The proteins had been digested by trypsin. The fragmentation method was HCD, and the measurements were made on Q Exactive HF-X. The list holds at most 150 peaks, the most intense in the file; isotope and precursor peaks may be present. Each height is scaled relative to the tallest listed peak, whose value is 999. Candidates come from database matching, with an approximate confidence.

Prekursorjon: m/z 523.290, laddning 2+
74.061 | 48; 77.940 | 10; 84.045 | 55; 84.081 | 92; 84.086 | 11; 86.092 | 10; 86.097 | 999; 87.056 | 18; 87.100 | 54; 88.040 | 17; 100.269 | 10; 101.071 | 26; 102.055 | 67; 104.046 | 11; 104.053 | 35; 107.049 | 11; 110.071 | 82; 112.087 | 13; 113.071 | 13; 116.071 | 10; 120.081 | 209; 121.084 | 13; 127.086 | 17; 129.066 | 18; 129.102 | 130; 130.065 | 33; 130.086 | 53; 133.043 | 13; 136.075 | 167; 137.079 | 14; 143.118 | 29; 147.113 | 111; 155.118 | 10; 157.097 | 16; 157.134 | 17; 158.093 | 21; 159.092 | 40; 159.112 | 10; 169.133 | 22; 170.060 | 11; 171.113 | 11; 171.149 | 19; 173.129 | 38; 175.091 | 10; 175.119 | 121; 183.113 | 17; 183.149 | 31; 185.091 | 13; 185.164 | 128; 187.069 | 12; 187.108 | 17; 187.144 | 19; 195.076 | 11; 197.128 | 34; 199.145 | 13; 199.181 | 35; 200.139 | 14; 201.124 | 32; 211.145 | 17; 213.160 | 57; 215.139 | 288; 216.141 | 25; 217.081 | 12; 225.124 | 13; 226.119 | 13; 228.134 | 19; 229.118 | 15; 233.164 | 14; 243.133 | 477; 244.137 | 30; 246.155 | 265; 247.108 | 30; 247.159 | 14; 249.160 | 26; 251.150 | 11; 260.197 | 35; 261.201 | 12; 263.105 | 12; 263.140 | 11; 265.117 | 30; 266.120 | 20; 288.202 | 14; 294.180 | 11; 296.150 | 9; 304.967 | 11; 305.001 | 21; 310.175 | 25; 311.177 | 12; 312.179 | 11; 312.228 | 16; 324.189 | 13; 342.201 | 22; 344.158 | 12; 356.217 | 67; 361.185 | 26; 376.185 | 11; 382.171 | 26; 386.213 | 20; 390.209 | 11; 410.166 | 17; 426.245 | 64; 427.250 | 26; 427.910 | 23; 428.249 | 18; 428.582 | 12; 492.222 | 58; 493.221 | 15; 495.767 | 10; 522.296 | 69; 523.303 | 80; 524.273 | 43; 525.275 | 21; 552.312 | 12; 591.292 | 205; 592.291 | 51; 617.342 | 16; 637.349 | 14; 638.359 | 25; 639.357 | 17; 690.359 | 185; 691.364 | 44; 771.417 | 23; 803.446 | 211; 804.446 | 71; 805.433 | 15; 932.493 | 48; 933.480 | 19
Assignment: IEIVVMDAR [99%]
Modifications: none | Intensity explained: 60% | Bonds covered: 8 of 8 | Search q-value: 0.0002 | Residues the ladder does not order: none
Labelled peaks: 86.097 immonium L/I | 243.133 b2 | 215.139 a2 | 246.155 y2 | 803.446 y7 | 591.292 y5 | 690.359 y6 | 185.164 int IV-CO | 175.119 y1 | 804.446 y7 13C | 102.055 immonium E | 356.217 b3 | 492.222 y4 | 213.160 int IV | 84.045 immonium E-H2O | 87.100 immonium L/I 13C | 592.291 y5 13C | 932.493 y8 | 691.364 y6 13C | 104.053 immonium M | 244.137 b2 13C | 361.185 y3 | 216.141 a2 13C | 342.201 int EIV | 158.093 y1-NH3 | 171.149 int VV-CO | 88.040 immonium D | 312.228 int IVV | 493.221 y4 13C | 247.159 y2 13C | 225.124 b2-H2O | 324.189 int EIV-H2O | 199.145 int VV | 112.087 immonium R-NH3 | 187.069 int DA | 344.158 y3-NH3 | 296.150 y5^2